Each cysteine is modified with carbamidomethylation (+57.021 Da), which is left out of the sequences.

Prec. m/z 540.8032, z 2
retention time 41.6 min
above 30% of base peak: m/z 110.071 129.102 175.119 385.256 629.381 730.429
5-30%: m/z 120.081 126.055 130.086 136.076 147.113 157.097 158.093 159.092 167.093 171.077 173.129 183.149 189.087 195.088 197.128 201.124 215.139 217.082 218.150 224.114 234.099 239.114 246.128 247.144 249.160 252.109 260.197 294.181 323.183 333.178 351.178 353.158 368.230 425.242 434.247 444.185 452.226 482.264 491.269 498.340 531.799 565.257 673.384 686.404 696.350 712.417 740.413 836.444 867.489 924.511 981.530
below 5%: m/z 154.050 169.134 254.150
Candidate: VGGHTMLPIR
Confidence in the match: secure, 99%
Monoisotopic mass: 1079.5910 Da
Precursor error: +0.8 ppm
Backbone bonds with an ion: 8 of 9
Residues whose order the peaks leave open: P8-I9
Assignments: 175.119 is y1, 385.256 is y3, 498.340 is y4, 629.381 is y5, 730.429 is y6, 867.489 is y7, 434.247 is y7++, 924.511 is y8, 981.530 is y9, 491.269 is y9++, 157.097 is b2, 351.178 is b4, 452.226 is b5, 696.350 is b7, 158.093 is y1-NH3, 368.230 is y3-NH3, 712.417 is y6-H2O, 425.242 is y7-H2O++, 482.264 is y9-H2O++, 565.257 is b6-H2O, 129.102 is a2, 323.183 is a4, 531.799 is p-H2O++, 167.093 is int GH-CO, 195.088 is int GH, 239.114 is int HT, 252.109 is int GGH, 353.158 is int GGHT, 110.071 is imm(H)

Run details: Material from Homo sapiens was analysed. Sample conditions: clinical group: histologically normal; time: adult; material: frontal cortex; extract: SDS-PAGE gel protein fractionation; method: gel fractionation, LTQ Orbitrap Elite; fraction: 07. Enzyme used for proteolysis: trypsin. The fragmentation method was HCD.